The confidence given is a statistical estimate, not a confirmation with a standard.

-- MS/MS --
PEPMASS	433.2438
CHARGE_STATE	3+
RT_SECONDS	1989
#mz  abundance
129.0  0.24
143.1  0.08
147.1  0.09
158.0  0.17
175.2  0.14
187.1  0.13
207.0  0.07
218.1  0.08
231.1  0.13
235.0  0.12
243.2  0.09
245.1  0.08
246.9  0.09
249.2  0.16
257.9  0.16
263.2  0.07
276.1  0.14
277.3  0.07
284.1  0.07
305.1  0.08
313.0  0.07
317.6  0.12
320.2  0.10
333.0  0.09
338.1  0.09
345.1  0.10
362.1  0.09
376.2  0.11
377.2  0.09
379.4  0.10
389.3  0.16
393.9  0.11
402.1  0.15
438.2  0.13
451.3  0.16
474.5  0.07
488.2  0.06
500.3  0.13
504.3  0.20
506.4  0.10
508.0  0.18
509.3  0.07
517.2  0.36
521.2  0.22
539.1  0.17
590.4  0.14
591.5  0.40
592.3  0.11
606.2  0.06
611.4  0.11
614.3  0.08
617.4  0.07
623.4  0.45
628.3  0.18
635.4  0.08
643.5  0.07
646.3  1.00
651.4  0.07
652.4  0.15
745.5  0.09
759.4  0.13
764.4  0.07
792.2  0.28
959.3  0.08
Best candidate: KHTATIEQLEK
Conf.: secure, 99%
Modified residues: none
Calculated mass: 1296.7038 Da
Error: +4.5 ppm
Bonds covered: 7 of 10
Precursor neutral mass: 1296.710 Da
Fragment assignments: 147.1 = y1, 276.1 = y2, 389.3 = y3, 438.2 = b4, 517.2 = y4, 521.2 = b5-H2O, 628.3 = y5-H2O, 635.4 = b6-NH3, 646.3 = y5, 652.4 = b6, 759.4 = y6, 764.4 = b7-NH3

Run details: Species of origin: Leishmania donovani. The sample: strain: HU3; material: promastigote cells; time: mid-logarithmic growth phase; medium: RPMI with 10% fetal bovine serum and hemin. Enzyme used for proteolysis: trypsin. Instrument of acquisition: LTQ Orbitrap Velos. Fragment tolerance: 0.5 m/z.